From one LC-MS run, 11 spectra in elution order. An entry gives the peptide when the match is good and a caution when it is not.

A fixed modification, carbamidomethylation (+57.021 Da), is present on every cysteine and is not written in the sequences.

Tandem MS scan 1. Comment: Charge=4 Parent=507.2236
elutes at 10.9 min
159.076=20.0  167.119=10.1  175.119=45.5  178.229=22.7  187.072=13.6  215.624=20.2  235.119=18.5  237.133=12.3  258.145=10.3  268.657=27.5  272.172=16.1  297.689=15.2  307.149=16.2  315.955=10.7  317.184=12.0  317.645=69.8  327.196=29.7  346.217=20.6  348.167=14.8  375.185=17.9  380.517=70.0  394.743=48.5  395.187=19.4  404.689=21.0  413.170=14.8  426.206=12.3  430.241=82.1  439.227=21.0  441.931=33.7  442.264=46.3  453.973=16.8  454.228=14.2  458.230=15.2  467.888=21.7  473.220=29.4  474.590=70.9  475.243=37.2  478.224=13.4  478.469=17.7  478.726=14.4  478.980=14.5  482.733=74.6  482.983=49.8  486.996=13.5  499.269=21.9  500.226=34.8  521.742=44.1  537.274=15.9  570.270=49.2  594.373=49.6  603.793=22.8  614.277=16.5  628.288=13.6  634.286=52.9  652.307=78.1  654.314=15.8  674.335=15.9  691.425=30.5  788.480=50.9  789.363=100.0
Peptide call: DAPRPDHPPHDGHS[Phospho]PASR 99%
Protein: pre-mRNA 3' end processing protein WDR33 (Wdr33, Q8K4P0); Position in protein: 1191-1208
Identified fragments:
y1	175.12
y4	430.24
y4++	215.62
y11+++	413.17
y17++++	478.47
b2	187.07
b5	537.27
b6	652.31
b7	789.36
b7++	395.19
y5-H3PO4	499.27
y8-H3PO4++	404.69
y9-H3PO4++	473.22
y10-H3PO4++	521.74
y11-H3PO4++	570.27
b6-H2O	634.29
a2	159.08
precursor-H3PO4++++	482.73
internal HP	235.12
precursor-H3PO4++++ iso1	482.98

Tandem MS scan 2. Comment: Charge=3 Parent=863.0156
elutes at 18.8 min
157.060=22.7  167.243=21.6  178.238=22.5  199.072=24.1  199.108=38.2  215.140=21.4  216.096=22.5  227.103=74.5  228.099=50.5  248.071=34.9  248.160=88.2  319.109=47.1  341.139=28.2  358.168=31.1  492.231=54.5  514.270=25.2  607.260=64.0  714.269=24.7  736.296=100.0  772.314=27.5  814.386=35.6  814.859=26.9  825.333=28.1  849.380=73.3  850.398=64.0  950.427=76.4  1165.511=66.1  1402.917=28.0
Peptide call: KNDGVKES[Phospho]S[Phospho]ESTNTTIEDEDTK 25%; KNDGVKESS[Phospho]ES[Phospho]TNTTIEDEDTK 15%; KNDGVKES[Phospho]SES[Phospho]TNTTIEDEDTK 15%; KNDGVKESS[Phospho]EST[Phospho]NTTIEDEDTK 10%
These differ only in where the modification sits.
Identified fragments for the first candidate:
y2	248.16
y4	492.23
y5	607.26
y6	736.30
y7	849.38
y8	950.43
y10	1165.51
y14++	825.33
b3	358.17
b5	514.27
b3-NH3	341.14
internal TI	215.14
internal TN	216.10

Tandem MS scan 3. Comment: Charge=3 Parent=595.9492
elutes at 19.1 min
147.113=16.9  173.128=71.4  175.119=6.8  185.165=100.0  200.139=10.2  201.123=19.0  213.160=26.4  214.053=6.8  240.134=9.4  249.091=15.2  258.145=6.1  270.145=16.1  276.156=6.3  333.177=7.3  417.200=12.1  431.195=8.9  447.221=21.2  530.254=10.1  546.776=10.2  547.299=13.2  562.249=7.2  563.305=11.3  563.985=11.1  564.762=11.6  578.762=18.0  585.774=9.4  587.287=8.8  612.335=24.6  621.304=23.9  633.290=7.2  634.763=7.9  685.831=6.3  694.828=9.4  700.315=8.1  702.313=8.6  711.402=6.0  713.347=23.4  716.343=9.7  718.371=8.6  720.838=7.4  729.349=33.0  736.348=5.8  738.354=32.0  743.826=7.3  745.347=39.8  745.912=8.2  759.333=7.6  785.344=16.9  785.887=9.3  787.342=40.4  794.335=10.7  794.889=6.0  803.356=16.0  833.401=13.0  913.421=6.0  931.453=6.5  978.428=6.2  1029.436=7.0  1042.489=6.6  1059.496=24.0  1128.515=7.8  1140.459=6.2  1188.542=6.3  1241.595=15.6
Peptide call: VISSIEQKTS[Phospho]ADGNEK 85%; VISSIEQKT[Phospho]SADGNEK 15%
These differ only in where the modification sits.
Protein: 14-3-3 protein gamma (Ywhag, P61982); Position in protein: 62-77
Identified fragments for the first candidate:
y1	147.11
y2	276.16
y4	447.22
y5	562.25
y6	633.29
y9	1029.44
y12++	700.32
y13++	743.83
y14++	787.34
b2	213.16
y2-H2O	258.15
y7-H3PO4	702.31
y8-H3PO4	803.36
y9-H3PO4	931.45
y10-H3PO4	1059.50
y10-NH3	1140.46
y10-H3PO4++	530.25
y11-H3PO4	1188.54
y11-H2O++	634.76
y13-H3PO4++	694.83
y14-H3PO4++	738.35
y15-H3PO4++	794.89
a2	185.17
internal IS-CO	173.13
internal IS	201.12
internal SSIE	417.20

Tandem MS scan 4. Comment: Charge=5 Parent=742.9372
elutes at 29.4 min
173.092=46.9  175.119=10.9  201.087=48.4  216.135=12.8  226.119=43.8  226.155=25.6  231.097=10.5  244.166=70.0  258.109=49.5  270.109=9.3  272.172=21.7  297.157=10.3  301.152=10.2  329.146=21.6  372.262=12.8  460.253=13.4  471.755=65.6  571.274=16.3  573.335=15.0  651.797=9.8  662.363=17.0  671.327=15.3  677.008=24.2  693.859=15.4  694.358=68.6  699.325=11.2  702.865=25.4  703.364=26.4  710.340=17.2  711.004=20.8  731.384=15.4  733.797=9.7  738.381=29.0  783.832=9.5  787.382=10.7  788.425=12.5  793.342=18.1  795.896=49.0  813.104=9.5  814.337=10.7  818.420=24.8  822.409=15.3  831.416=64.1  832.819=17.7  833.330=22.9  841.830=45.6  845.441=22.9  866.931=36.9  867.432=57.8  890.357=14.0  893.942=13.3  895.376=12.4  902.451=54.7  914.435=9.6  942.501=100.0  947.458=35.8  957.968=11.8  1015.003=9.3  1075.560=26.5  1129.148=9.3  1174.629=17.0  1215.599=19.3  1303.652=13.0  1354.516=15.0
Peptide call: AEGAGTEEEGT[Phospho]PKESEPQAAADATEVKESTEEKPK 65%; AEGAGTEEEGTPKES[Phospho]EPQAAADATEVKESTEEKPK 20%; AEGAGT[Phospho]EEEGTPKESEPQAAADATEVKESTEEKPK 15%
These differ only in where the modification sits.
Protein: Brain acid soluble protein 1 (Basp1, Q91XV3); Position in protein: 26-60
Identified fragments for the first candidate:
y2	244.17
y3	372.26
y6	731.38
y7	818.42
y8	947.46
y9	1075.56
y10	1174.63
y12++	702.87
y13++	738.38
y14++	795.90
y15++	831.42
y16++	866.93
y17++	902.45
y19++	1015.00
y19+++	677.01
b2	201.09
b3	258.11
b4	329.15
b14++	733.80
b16++	841.83
b17++	890.36
y2-H2O	226.16
y12-H2O++	693.86
y12-NH3++	694.36
y14-NH3++	787.38
y15-H2O++	822.41
y17-NH3++	893.94
y18-NH3++	957.97
b16-H2O++	832.82
a2	173.09
a4	301.15
internal PQ	226.12
internal TE	231.10
internal PQA	297.16
internal PKESE	571.27
y12++ iso1	703.36
y16++ iso1	867.43

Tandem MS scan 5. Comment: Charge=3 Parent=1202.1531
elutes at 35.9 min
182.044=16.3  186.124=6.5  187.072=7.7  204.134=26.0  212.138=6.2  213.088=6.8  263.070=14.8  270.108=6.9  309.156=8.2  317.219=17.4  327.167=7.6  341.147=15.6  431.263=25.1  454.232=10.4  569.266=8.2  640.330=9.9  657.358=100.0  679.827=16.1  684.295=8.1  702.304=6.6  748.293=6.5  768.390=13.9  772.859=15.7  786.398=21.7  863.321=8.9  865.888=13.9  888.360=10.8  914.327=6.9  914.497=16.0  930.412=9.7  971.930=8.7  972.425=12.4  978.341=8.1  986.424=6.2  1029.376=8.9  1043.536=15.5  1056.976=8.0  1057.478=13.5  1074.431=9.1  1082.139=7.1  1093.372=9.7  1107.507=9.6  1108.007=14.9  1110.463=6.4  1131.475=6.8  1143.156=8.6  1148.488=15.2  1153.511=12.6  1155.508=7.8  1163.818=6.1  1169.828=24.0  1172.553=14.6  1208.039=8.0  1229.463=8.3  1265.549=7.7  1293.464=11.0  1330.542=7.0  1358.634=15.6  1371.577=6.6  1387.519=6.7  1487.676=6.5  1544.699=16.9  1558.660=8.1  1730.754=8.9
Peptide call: DM[Oxidation]KGGQDDDDAETGLT[Phospho]EGEGEGEEEKEPENLGK 90%; DM[Oxidation]KGGQDDDDAET[Phospho]GLTEGEGEGEEEKEPENLGK 5%
These differ only in where the modification sits.
Identified fragments for the first candidate:
y2	204.13
y3	317.22
y4	431.26
y6	657.36
y7	786.40
y8	914.50
y9	1043.54
y12	1358.63
y12++	679.83
y13	1487.68
y14	1544.70
y14++	772.86
y16	1730.75
y16++	865.89
y17++	930.41
y25++	1371.58
b2	263.07
b7	748.29
b8	863.32
b9	978.34
b10	1093.37
b12	1293.46
y2-H2O	186.12
y6-NH3	640.33
y7-H2O	768.39
y18-H3PO4++	971.93
y20-H3PO4++	1056.98
y21-H3PO4++	1107.51
y30-H3PO4++	1558.66
b3-CH4SO	327.17
b6-CH4SO	569.27
b7-CH4SO	684.30
b10-CH4SO	1029.38
b12-CH4SO	1229.46
b14-CH4SO	1387.52
internal DA	187.07
internal PEN	341.15
internal PENL	454.23
y18-H3PO4++ iso1	972.43
y20-H3PO4++ iso1	1057.48
y21-H3PO4++ iso1	1108.01

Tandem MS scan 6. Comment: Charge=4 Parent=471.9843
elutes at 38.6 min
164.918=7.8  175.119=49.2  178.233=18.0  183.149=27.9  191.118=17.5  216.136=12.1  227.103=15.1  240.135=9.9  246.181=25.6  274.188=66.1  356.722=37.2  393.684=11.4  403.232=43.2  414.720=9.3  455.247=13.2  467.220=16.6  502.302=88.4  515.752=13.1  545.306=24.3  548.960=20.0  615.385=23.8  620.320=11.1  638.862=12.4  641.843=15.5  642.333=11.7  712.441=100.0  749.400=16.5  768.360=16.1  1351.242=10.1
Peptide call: AAFSKDES[Phospho]KEPIVEVR 85%; AAFS[Phospho]KDESKEPIVEVR 15%
These differ only in where the modification sits.
Protein: Neural cell adhesion molecule 1 (Ncam1, P13595); Position in protein: 767-782
Identified fragments for the first candidate:
y1	175.12
y2	274.19
y3	403.23
y4	502.30
y5	615.39
y6	712.44
y6++	356.72
y11-H3PO4++	641.84
y13-H3PO4++	749.40
internal SK	216.14
internal EP	227.10

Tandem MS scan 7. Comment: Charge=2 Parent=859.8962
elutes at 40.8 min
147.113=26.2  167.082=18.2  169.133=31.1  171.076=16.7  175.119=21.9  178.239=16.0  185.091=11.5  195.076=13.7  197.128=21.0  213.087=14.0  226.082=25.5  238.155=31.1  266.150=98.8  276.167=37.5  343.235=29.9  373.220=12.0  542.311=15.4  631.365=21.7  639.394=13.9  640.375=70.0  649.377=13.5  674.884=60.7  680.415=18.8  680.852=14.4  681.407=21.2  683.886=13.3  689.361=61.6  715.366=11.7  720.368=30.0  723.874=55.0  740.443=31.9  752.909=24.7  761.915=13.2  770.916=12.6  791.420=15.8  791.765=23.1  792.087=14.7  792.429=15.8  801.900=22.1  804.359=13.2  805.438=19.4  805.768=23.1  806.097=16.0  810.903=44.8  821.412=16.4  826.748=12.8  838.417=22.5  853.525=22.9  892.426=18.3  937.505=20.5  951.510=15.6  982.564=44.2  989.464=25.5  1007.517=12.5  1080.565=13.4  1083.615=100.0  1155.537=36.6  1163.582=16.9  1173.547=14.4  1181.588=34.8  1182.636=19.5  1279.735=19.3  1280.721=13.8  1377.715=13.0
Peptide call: SSS[Phospho]PVTELTARS[Phospho]PVK 75%; S[Phospho]SSPVTELTARS[Phospho]PVK 15%; SS[Phospho]SPVTELTARS[Phospho]PVK 5%
These differ only in where the modification sits.
Protein: Serine/arginine repetitive matrix protein 2 (Srrm2, Q8BTI8); Position in protein: 1066-1080
Identified fragments for the first candidate:
y1	147.11
y3	343.24
y7	838.42
y8	951.51
y10	1181.59
y12	1377.72
y12++	689.36
y6-H3PO4	639.39
y7-H3PO4	740.44
y8-H3PO4	853.53
y9-H3PO4	982.56
y10-H3PO4	1083.62
y10-H2O	1163.58
y10-H3PO4++	542.31
y12-H3PO4	1279.74
y12-H3PO4++	640.38
y12-NH3++	680.85
y13-H3PO4++	723.87
precursor-H3PO4++	810.90
internal PV-CO	169.13
internal PV	197.13

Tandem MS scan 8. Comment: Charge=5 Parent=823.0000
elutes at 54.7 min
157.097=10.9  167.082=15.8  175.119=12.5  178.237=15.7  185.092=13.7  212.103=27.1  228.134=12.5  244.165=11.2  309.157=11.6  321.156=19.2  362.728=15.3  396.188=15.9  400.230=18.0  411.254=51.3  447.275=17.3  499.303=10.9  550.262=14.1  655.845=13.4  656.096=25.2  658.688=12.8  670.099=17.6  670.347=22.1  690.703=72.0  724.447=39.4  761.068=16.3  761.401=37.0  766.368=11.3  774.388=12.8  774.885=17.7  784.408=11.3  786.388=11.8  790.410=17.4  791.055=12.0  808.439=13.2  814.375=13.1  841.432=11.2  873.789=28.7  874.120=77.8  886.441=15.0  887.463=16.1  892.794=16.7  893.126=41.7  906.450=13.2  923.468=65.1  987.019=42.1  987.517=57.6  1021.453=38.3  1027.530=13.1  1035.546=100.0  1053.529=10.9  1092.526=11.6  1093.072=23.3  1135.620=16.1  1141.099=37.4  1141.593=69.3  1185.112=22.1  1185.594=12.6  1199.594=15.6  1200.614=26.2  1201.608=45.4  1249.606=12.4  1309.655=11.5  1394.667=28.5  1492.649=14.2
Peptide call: GAVIRQNS[Phospho]DPTSEGPGPSPNPPSWVRPDNEAPPKVPQR 85%
Protein: Misshapen-like kinase 1 (Mink1, Q9JM52); Position in protein: 637-674
Identified fragments:
y1	175.12
y3	400.23
y4	499.30
y6	724.45
y6++	362.73
y7++	411.25
y10	1135.62
y17++	987.02
y18++	1035.55
y18+++	690.70
y20++	1141.10
y20+++	761.07
y23+++	841.43
y24+++	873.79
y25+++	892.79
b3	228.13
b9	1021.45
b14	1492.65
b8-H3PO4	808.44
b9-H3PO4	923.47
b14-H3PO4	1394.67
b16-H3PO4++	774.89
internal PS-CO	157.10
internal PS-H2O	167.08
internal PS	185.09
internal PN	212.10
internal PNP	309.16
internal PSPN	396.19
internal PGPSPN	550.26
y20+++ iso1	761.40
y24+++ iso1	874.12
y25+++ iso1	893.13
y17++ iso1	987.52
y20++ iso1	1141.59

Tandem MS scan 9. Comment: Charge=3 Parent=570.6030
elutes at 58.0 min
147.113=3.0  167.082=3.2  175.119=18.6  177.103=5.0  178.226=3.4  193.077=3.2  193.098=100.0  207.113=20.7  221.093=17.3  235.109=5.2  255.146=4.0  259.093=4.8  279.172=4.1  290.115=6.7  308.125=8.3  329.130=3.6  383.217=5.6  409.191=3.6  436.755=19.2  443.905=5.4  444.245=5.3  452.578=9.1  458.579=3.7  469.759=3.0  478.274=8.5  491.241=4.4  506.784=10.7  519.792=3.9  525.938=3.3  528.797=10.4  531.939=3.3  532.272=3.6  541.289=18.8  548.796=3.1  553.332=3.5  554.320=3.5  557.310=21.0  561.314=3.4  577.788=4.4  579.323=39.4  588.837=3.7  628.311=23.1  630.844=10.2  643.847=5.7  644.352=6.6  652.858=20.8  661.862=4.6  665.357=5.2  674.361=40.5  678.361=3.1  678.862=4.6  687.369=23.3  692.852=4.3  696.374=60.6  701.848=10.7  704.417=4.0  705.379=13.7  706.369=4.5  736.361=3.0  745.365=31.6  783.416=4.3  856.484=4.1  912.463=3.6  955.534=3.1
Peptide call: GYSFTTT[Phospho]AEREIVR 95%; GYSFTT[Phospho]TAEREIVR 5%
These differ only in where the modification sits.
Identified fragments for the first candidate:
y1	175.12
y7++	436.76
y9++	577.79
y10++	628.31
y11++	701.85
y12++	745.37
b2	221.09
b3	308.13
y8-H3PO4	955.53
y8-H3PO4++	478.27
y9-H3PO4++	528.80
y10-H3PO4++	579.32
y11-H3PO4++	652.86
y11-H2O++	692.85
y12-H3PO4++	696.37
y12-H2O++	736.36
b3-H2O	290.12
a2	193.10
internal SF-CO	207.11
internal SF	235.11

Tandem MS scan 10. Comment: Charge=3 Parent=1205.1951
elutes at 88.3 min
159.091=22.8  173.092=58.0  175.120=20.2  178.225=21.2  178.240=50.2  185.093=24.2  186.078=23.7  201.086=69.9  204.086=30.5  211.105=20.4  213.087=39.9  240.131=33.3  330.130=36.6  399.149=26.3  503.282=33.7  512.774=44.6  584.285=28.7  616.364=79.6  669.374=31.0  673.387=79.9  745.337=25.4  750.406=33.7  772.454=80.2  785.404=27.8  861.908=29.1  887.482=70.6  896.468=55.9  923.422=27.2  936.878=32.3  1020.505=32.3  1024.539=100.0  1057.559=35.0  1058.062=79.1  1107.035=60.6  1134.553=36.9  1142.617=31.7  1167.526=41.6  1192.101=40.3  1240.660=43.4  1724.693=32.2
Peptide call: AEETGMS[Phospho]SEDDGLPRS[Phospho]PPEMSLLHDVGPGTTIK 40%; AEETGMSS[Phospho]EDDGLPRS[Phospho]PPEMSLLHDVGPGTTIK 40%; AEET[Phospho]GMSSEDDGLPRS[Phospho]PPEMSLLHDVGPGTTIK 10%
These differ only in where the modification sits.
Protein: Capping protein inhibiting regulator of actin like (Cracdl, E9Q3M9); Position in protein: 147-179
Identified fragments for the first candidate:
y6	616.36
y7	673.39
y8	772.45
y9	887.48
y10	1024.54
y10++	512.77
y13++	669.37
y17++	896.47
b2	201.09
b3	330.13
y20-H3PO4++	1057.56
y22-H3PO4++	1142.62
a2	173.09
y20-H3PO4++ iso1	1058.06

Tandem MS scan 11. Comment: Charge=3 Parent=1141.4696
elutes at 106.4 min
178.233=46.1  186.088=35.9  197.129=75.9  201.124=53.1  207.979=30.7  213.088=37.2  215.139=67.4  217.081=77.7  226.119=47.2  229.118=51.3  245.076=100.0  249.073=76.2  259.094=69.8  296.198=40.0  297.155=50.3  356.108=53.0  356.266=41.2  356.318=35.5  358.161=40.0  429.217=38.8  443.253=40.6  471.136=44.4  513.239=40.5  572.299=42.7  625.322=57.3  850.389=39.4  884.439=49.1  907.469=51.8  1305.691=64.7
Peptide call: LTVEEATASVSEGGGLQGIS[Phospho]MKDSDEEDEEDD 20%; LTVEEATAS[Phospho]VSEGGGLQGISMKDSDEEDEEDD 15%; LTVEEATASVSEGGGLQGISMKDS[Phospho]DEEDEEDD 10%; LTVEEAT[Phospho]ASVSEGGGLQGISMKDSDEEDEEDD 10%
These differ only in where the modification sits.
Identified fragments for the first candidate:
y2	249.07
b2	215.14
b4	443.25
b5	572.30
b2-H2O	197.13
b3-H2O	296.20
b6-H2O	625.32
b9-H2O	884.44
internal VEE	358.16

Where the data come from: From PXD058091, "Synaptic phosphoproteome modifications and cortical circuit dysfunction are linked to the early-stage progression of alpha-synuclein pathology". Species sampled: Mus musculus. The sample: strain: C57; material: sensorimotor cortex homogenate; treatment: monomeric alpha-synuclein (control); time: 3 months post-injection; extract: phosphopeptide enrichment (PolyMAC). The proteins were cleaved with trypsin. Fragmentation was carried out by HCD, with Orbitrap Fusion Lumos as the instrument.